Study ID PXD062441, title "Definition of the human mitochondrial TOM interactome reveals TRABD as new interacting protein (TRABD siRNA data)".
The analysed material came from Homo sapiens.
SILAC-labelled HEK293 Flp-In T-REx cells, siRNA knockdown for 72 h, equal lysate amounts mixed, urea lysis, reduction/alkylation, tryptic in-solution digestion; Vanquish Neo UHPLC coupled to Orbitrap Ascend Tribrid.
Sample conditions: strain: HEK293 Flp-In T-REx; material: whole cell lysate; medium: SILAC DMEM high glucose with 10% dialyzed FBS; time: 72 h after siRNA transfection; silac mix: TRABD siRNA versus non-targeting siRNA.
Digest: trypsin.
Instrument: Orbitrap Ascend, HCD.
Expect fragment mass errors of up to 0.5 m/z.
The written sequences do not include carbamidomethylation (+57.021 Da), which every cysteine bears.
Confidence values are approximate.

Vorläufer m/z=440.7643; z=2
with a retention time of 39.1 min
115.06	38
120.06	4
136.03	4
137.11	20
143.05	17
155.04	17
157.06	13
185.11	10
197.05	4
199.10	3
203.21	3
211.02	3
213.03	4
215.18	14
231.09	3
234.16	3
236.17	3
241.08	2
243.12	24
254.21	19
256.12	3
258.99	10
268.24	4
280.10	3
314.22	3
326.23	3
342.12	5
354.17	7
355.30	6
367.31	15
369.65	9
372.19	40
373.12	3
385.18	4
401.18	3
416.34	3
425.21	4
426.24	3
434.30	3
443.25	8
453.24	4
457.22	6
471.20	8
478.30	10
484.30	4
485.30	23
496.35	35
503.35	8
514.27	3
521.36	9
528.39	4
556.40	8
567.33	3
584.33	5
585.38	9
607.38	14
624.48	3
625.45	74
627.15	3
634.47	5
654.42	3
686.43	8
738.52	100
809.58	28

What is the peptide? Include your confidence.
AALEELVK(+8.01)
Estimated confidence: secure

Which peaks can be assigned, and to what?
115.06: a2 | 137.11: y1-H2O | 143.05: b2 | 155.04: y1 | 236.17: y2-H2O | 254.21: y2 | 256.12: b3 | 367.31: y3 | 385.18: b4 | 478.30: y4-H2O | 496.35: y4 | 514.27: b5 | 607.38: y5-H2O | 625.45: y5 | 738.52: y6 | 809.58: y7

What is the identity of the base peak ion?
The ion at m/z 738.52 is y6, corresponding to the last 6 residues (LEELVK), charge 1+.